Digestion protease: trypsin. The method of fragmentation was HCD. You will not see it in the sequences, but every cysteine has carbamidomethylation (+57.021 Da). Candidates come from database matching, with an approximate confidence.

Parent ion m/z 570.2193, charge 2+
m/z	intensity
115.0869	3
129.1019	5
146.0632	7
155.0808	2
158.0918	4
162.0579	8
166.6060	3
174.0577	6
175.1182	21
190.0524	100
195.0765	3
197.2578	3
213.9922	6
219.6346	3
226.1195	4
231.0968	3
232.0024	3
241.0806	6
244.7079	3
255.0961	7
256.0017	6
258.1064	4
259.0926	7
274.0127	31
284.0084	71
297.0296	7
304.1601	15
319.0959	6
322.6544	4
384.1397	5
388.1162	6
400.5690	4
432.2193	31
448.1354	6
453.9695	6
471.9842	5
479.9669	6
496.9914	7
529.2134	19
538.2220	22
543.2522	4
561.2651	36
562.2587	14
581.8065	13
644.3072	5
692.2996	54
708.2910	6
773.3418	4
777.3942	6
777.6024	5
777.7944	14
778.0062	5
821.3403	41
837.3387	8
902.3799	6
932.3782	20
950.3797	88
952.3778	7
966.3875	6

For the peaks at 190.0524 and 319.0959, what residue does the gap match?
The step is 129.0435; glutamate (E) has residue mass 129.0426 and matches it.

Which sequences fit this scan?
(+42.01)-M(+15.99)EEMEQER 99%

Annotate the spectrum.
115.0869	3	?
129.1019	5	?
146.0632	7	?
155.0808	2	?
158.0918	4	y(1)-NH3
162.0579	8	a(1)
166.6060	3	?
174.0577	6	?
175.1182	21	y(1)
190.0524	100	b(1)
195.0765	3	?
197.2578	3	?
213.9922	6	?
219.6346	3	?
226.1195	4	?
231.0968	3	int. EE-CO
232.0024	3	?
241.0806	6	int. EE-H2O
244.7079	3	?
255.0961	7	b(2)-CH4SO
256.0017	6	?
258.1064	4	int. EQ
259.0926	7	int. EE
274.0127	31	?
284.0084	71	?
297.0296	7	?
304.1601	15	y(2)
319.0959	6	b(2)
322.6544	4	?
384.1397	5	b(3)-CH4SO
388.1162	6	?
400.5690	4	?
432.2193	31	y(3)
448.1354	6	b(3)
453.9695	6	?
471.9842	5	?
479.9669	6	?
496.9914	7	?
529.2134	19	?
538.2220	22	prec-CH4SO++
543.2522	4	y(4)-H2O
561.2651	36	y(4)
562.2587	14	?
581.8065	13	?
644.3072	5	?
692.2996	54	y(5)
708.2910	6	?
773.3418	4	?
777.3942	6	?
777.6024	5	?
777.7944	14	?
778.0062	5	?
821.3403	41	y(6)
837.3387	8	?
902.3799	6	?
932.3782	20	y(7)-H2O
950.3797	88	y(7)
952.3778	7	?
966.3875	6	?

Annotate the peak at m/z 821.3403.
The signal at m/z 821.3403 is annotated y(6): the last 6 residues (EMEQER), charge 1+.